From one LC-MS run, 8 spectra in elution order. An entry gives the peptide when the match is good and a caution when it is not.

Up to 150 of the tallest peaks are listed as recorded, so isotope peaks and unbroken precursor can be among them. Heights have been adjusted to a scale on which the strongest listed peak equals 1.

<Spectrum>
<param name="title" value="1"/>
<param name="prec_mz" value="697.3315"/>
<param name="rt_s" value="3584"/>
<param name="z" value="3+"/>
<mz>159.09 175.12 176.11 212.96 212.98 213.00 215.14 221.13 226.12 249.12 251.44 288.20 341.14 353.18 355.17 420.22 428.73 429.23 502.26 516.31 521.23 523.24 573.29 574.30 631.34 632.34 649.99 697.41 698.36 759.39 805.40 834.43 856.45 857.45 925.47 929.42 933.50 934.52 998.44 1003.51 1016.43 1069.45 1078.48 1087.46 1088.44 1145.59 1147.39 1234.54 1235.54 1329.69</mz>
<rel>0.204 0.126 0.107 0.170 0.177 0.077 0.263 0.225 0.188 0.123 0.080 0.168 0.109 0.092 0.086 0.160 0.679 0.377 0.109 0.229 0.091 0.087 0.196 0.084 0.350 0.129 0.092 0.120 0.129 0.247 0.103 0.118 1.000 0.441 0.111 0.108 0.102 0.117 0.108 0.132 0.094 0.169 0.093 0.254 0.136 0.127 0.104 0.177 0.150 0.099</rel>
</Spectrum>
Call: FTAEN(deam)HEVSAFPQDVEIR (probable, 90%)
Assignments: y7 856.45, y7^2 428.73, y7 13C 857.45, y7^2 13C 429.23, y5 631.34, b10 1087.46, y6 759.39, y4 516.31, a2 221.13, internal PQ 226.12, b11 1234.54, b10-H2O 1069.45, y2 288.20, y7-NH3^2 420.22, b11 13C 1235.54, y5 13C 632.34, y1 175.12, b2 249.12, internal PQD 341.14, y8^2 502.26, b9 1016.43

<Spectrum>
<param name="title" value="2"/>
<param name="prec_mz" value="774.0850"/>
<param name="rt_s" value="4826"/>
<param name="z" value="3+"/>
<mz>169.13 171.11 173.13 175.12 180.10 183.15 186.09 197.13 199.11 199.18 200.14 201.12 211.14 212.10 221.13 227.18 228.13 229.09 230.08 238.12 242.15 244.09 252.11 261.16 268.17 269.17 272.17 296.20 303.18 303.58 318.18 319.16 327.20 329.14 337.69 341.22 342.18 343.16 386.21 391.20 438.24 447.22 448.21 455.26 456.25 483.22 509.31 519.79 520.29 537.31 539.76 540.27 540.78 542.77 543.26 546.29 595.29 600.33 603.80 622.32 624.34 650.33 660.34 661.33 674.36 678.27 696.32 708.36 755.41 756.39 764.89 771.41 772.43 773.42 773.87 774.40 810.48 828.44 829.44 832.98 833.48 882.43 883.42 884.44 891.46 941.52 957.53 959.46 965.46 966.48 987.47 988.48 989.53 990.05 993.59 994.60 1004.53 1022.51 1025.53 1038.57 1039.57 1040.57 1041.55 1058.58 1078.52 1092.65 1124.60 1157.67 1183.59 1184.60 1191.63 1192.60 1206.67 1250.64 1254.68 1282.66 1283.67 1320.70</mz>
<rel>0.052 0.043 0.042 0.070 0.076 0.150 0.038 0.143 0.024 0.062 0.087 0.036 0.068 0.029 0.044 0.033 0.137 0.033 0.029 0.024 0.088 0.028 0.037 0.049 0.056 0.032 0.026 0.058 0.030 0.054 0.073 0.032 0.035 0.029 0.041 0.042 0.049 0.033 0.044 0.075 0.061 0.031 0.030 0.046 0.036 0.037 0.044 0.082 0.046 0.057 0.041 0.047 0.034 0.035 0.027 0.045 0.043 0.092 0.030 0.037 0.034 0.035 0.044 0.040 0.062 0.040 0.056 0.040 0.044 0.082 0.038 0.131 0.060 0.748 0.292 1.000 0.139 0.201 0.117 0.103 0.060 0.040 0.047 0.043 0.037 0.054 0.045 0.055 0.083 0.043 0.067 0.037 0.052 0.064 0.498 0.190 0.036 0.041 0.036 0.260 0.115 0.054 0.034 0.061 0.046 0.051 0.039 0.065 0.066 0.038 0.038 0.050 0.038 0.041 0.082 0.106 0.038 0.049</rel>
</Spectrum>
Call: ASPSPTDPIVPVVPIGPPPTGFR, carrying a sodium ion in place of a proton (+21.982 Da) at an undetermined site (possible, 40%); alternatively something unlisted (possible, 60%)
Assignments: y10 1038.57, y8 828.44, a3 228.13, y7 771.41, y8 13C 829.44, y10 13C 1039.57, b13 1282.66, y10^2 519.79, a13 1254.68, y1 175.12, b10 987.47, b12 1183.59, y6 674.36, internal VPV 296.20, internal PIG 268.17, y10 13C2 1040.57, y9 941.52, y19^2 989.53, y10^2 13C 520.29, y7^2 386.21, y6^2 337.69, b7 678.27, b13 13C 1283.67, b12 13C 1184.60, b10 13C 988.48, b4 343.16, internal D(na)PIV 447.22, b3-H2O 238.12

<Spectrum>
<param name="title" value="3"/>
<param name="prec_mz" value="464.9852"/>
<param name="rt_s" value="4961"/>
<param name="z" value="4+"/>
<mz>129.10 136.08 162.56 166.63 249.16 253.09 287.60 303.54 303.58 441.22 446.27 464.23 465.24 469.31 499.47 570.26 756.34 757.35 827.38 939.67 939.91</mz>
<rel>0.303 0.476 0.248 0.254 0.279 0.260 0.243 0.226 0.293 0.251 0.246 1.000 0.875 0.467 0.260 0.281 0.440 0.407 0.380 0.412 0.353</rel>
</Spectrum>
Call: KINLAEDMLAWEHER at M+2 (probable, 90%)
Assignments: b4 469.31, y5 756.34, y6 827.38, y4 570.26, y3 441.22

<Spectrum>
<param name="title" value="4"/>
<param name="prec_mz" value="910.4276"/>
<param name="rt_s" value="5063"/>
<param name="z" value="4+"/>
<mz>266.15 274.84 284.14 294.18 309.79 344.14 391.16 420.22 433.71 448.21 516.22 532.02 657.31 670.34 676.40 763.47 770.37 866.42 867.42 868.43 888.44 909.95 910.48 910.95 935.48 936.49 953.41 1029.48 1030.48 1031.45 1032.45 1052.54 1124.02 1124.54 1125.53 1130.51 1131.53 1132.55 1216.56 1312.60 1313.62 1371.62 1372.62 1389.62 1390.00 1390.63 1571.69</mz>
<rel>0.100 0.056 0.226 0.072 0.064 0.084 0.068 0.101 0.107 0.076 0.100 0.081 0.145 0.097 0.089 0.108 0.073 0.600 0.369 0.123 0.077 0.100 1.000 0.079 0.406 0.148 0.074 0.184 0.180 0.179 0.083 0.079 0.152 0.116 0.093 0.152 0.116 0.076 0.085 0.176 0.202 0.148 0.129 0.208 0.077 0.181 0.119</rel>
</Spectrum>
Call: DLDFSTSHGAVSATPPAPTLVSGDPWYPWYSWK at M+3 (probable, 90%)
Assignments: y6 866.42, y6 13C 867.42, internal PW 284.14, b14 1389.62, y9 13C 1313.62, y7 1029.48, b14 13C 1390.63, y7 13C 1030.48, b10 1031.45, y9 1312.60, b11 1130.51, b14-H2O 1371.62, y6 13C2 868.43, y12 1571.69, y6^2 433.71, y3 420.22, internal PPA 266.15, b10^2 516.22, b3 344.14, b10 13C 1032.45

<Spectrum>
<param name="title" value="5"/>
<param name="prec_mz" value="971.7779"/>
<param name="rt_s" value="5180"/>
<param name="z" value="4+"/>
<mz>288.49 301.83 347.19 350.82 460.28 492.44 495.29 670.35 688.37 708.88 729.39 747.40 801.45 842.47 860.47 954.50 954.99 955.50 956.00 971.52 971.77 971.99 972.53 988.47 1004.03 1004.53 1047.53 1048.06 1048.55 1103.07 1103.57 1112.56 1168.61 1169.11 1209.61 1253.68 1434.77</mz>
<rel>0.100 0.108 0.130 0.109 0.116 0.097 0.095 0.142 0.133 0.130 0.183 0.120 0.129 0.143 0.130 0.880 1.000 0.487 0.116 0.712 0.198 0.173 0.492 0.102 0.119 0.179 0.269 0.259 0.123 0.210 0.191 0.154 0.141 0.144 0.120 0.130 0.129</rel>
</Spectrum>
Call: ALGTGFSIIPVGGTYLIQSVPAELNMDHTVVLQLAEK at M+2 (possible, 40%); alternatively ALGTGFSIIPVGGTYLIQSVPAELNMDHTVVLQ(deam)LAEK at M+1 (unlikely, 10%); alternatively something unlisted (possible, 50%)
The extra dalton could be deamidation or an isotope peak.
Assignments for the leading candidate: y17^2 954.50, y19^2 1047.53, y20-NH3^2 1103.07, y20-NH3^2 13C 1103.57, b8-H2O 729.39, y18^2 13C 1004.53, b9-H2O 842.47, y3 347.19, b9 860.47, b14-H2O 1253.68, b15 1434.77, b8 747.40, y18^2 1004.03, y4 460.28

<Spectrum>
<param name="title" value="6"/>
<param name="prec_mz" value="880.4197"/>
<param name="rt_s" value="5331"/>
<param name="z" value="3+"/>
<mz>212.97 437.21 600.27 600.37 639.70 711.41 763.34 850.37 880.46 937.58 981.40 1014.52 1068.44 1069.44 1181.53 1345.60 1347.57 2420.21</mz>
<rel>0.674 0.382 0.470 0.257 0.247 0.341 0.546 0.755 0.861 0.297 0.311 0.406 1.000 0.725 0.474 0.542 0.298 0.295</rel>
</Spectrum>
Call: QINLELYASYVYLSMSYYFDR at M+1 (probable, 90%)
Assignments: y8 1068.44, y6 850.37, y8 13C 1069.44, y5 763.34, y9 1181.53, y4 600.27, b9-H2O 1014.52, y3 437.21, b6 711.41, y7 981.40

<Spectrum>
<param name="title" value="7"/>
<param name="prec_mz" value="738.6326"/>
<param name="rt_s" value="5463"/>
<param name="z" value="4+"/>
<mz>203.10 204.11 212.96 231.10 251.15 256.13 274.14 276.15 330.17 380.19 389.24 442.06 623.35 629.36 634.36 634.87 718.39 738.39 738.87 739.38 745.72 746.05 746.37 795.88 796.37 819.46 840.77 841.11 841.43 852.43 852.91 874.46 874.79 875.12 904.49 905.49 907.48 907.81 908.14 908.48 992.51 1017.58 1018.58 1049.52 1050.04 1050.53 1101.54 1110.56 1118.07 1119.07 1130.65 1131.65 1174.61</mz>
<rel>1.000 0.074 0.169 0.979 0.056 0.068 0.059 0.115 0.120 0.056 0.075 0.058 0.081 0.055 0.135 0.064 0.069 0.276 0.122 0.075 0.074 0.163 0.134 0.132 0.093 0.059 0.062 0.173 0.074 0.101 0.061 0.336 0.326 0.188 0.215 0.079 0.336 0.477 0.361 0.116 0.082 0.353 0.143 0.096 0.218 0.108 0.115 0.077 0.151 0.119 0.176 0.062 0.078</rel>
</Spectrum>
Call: TEVTTALHDMVDQLEHILSVSEILEK at M+1 (confident, 99%)
Assignments: a2 203.10, b2 231.10, y9 1017.58, y23^3 874.46, y24^3 907.48, y23^3 13C 874.79, y8 904.49, y23^3 13C2 875.12, y10 1130.65, y22^3 13C 841.11, y19^3 13C 746.05, y19^2 1118.07, y9 13C 1018.58, y11^2 634.36, b3 330.17, y2 276.15, y8 13C 905.49, y20^2 1174.61, y3 389.24, a2 13C 204.11, y19^3 745.72, y22^3 13C2 841.43, y6 718.39, internal TTA-H2O 256.13, y11^2 13C 634.87, y22^3 840.77, y10 13C 1131.65, internal TTA 274.14, y14^2 819.46, internal LH 251.15

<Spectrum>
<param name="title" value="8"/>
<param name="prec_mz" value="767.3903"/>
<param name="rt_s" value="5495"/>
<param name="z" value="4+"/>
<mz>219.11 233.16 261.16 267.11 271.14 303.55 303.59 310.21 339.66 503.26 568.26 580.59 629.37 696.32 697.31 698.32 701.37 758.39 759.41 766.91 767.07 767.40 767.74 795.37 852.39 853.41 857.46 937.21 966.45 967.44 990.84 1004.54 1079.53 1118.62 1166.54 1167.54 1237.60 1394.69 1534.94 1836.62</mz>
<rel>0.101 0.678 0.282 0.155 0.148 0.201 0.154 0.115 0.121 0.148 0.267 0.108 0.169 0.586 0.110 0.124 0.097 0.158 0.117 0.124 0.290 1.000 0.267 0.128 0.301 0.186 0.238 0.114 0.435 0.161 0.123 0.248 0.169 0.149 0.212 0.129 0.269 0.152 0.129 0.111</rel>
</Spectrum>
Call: FIPMPVLYGVFLYMGVASLNGVQFMDR at M+2 (probable, 90%)
Assignments: a2 233.16, y5 696.32, y8 966.45, y7 852.39, b2 261.16, y11 1237.60, y4 568.26, internal PVLYGV 629.37, y9 1079.53, internal NGV 271.14, y6 795.37, y5 13C2 698.32, y5-H2O^2 339.66, internal PVL 310.21, y5 13C 697.31, internal PMPVLY 701.37

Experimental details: Sample organism: Bos taurus. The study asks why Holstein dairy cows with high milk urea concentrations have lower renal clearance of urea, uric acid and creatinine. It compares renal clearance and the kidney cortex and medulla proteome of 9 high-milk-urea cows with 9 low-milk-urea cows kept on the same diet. Recorded for this sample: strain: German Holstein; material: kidney cortex and medulla; medium: total mixed ration, 15% crude protein. The digest was prepared with trypsin. Analysis was carried out on Q Exactive HF.